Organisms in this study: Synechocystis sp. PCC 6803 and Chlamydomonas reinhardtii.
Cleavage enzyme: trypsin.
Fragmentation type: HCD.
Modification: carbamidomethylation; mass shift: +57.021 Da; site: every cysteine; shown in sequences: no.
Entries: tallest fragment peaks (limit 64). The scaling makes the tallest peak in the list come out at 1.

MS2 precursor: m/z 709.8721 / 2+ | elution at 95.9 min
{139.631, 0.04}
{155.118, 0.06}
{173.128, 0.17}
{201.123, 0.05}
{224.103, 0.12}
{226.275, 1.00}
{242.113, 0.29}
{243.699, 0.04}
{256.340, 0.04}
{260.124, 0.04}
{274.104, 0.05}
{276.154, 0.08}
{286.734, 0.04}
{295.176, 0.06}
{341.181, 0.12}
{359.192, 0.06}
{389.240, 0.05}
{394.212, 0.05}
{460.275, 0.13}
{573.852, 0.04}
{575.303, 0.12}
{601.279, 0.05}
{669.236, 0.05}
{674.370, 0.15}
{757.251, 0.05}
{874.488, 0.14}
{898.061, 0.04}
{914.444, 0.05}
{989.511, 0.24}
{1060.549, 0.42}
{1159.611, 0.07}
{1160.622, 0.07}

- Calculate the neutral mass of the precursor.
  Taking the proton mass 1.00728 off the m/z and then multiplying by 2 gives 1417.730 Da.

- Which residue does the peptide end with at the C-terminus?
  K, lysine.

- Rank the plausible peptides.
  ASTVADSIVDALEK
Match confidence: very strong, 99%
Other candidates: -

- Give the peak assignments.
  y2 = 276.154 | y3 = 389.240 | y4 = 460.275 | y5 = 575.303 | y6 = 674.370 | y8 = 874.488 | y9 = 989.511 | y10 = 1060.549 | y11 = 1159.611 | b3 = 260.124 | b4 = 359.192 | b3-H2O = 242.113 | b4-H2O = 341.181 | internal TV-CO = 173.128 | internal TV = 201.123 | internal ADS = 274.104 | y11 iso1 = 1160.622